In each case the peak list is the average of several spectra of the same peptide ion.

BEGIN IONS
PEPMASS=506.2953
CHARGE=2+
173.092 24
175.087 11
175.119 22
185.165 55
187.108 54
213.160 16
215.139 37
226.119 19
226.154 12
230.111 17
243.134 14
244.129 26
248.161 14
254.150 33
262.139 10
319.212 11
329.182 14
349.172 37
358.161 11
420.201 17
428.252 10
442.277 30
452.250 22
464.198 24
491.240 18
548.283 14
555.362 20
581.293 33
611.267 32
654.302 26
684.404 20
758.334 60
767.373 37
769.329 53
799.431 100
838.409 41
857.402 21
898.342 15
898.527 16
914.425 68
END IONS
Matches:
- TQVVVLGAGPA: 90%
Elemental formula: C45H78N12O14; Theoretical neutral mass: 1010.5760 Da; Explained intensity: 13%; Cleavages seen: 5 of 10; From protein: Dihydrolipoyl dehydrogenase (lpdA, P0A9P0); Organism: Escherichia coli; Stretches of unproven order: T1-Q2, V5-A8, P10-A11
Annotated peaks: 187.108 = y2; 226.119 = y3-H2O; 230.111 = b2; 244.129 = y3; 329.182 = b3; 428.252 = b4
Looks chimeric with: IVDEIGLPR, charge 2, m/z 506.30; its peaks: 175.119 = y1; 213.160 = b2; 442.277 = y4; 555.362 = y5; 684.404 = y6; 799.431 = y7

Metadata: The sample under study is from Escherichia coli. Frag. method: HCD.